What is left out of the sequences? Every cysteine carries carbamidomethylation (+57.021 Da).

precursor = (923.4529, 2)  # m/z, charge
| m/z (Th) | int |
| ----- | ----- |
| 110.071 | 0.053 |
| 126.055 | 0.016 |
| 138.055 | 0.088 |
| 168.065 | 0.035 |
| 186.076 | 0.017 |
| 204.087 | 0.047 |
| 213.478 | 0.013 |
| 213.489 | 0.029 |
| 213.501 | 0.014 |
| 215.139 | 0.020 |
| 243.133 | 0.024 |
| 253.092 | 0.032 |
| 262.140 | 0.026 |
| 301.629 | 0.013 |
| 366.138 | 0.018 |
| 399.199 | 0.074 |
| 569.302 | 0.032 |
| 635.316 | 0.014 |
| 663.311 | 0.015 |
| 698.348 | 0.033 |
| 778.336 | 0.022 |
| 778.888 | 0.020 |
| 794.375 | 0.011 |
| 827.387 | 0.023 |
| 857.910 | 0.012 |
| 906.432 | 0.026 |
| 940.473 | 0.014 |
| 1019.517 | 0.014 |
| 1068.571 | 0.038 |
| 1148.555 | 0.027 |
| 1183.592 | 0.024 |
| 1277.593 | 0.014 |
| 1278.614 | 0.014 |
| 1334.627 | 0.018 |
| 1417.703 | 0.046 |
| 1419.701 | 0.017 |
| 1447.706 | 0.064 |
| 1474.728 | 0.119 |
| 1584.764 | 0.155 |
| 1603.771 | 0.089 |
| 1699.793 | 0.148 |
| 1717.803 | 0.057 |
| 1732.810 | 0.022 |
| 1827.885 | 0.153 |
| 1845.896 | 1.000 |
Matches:
1) LEEGPHDKLEEGLHDK [0.99]
Elemental formula: C79H124N22O29
Calculated mass: 1844.8905 Da
Error: +0.4 ppm
Intensity explained: 80%
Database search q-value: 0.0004
From protein: MGC86518 protein (serpinf2.S, Q66IN0)
Location: 237-252
Order not shown by the fragments: P5-H6
Identified fragments:
| m/z | ion |
|---|---|
| 110.07 | immonium H |
| 215.14 | a2 |
| 243.13 | b2 |
| 253.09 | int(HD) |
| 262.14 | y2 |
| 399.20 | y3 |
| 569.30 | y5 |
| 635.32 | a6 |
| 663.31 | b6 |
| 698.35 | y6 |
| 778.34 | b7 |
| 827.39 | y7 |
| 857.91 | y15-H2O++ |
| 906.43 | b8 |
| 940.47 | y8 |
| 1019.52 | b9 |
| 1068.57 | y9 |
| 1148.56 | b10 |
| 1183.59 | y10 |
| 1277.59 | b11 |
| 1334.63 | b12 |
| 1417.70 | y12 |
| 1447.71 | b13 |
| 1474.73 | y13 |
| 1584.76 | b14 |
| 1603.77 | y14 |
| 1699.79 | b15 |
| 1732.81 | y15 |
| 1845.90 | parent |

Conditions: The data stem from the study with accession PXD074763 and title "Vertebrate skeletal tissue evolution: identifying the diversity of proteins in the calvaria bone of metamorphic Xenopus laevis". This one is from Xenopus laevis. The proteins had been digested by trypsin. Instrument for these spectra: Q Exactive HF-X. Peaks come from MaxQuant's processed lists, in which most multiply charged fragments are given as 1+.